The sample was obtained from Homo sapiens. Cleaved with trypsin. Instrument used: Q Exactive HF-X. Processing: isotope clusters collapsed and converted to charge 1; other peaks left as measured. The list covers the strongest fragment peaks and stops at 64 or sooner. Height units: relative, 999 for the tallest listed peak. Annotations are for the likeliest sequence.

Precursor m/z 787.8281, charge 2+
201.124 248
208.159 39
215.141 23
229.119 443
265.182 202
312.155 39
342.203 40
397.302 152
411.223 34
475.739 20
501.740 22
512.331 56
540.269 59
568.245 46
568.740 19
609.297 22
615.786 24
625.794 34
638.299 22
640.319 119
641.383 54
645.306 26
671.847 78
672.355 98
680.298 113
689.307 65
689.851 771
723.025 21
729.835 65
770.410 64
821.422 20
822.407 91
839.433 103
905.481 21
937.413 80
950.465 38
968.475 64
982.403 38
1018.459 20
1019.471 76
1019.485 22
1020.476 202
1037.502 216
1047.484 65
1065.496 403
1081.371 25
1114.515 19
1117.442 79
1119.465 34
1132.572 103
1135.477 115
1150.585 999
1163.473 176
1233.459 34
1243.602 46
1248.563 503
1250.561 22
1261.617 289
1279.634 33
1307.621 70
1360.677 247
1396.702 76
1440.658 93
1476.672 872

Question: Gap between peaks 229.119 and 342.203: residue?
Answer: Spacing 113.084 -> leucine or isoleucine (L/I), residue mass 113.084.

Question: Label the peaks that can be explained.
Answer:
- y2 +GK[Label:2H(4)], 208.159
- y3 +G, 265.182
- y4 +K[Label:2H(4)], 397.302
- y5 +D, 512.331
- y7 +EE, 770.410
- y8 +S[Phospho], 937.413
- y10 +S[Phospho]E, 1233.459
- b2 +VE, 229.119
- b3 +L, 342.203
- y8-H3PO4, 839.433
- y9-H3PO4, 968.475
- y10-H3PO4, 1135.477
- y10-H3PO4 2+, 568.245
- y11-H3PO4, 1248.563
- y12-H3PO4 2+, 689.307
- b4-H3PO4, 411.223
- b5-H3PO4, 540.269
- a2, 201.124

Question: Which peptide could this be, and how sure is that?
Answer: VELS[Phospho]ES[Phospho]EEDK[Label:2H(4)]GGK[Label:2H(4)] (almost certain)

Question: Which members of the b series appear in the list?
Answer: b2 and b3.

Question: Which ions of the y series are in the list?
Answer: y2, y3, y4, y5, y7, y8 and y10.

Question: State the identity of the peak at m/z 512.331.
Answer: m/z 512.331 represents y5, namely the last 5 residues (DKGGK), charge 1+.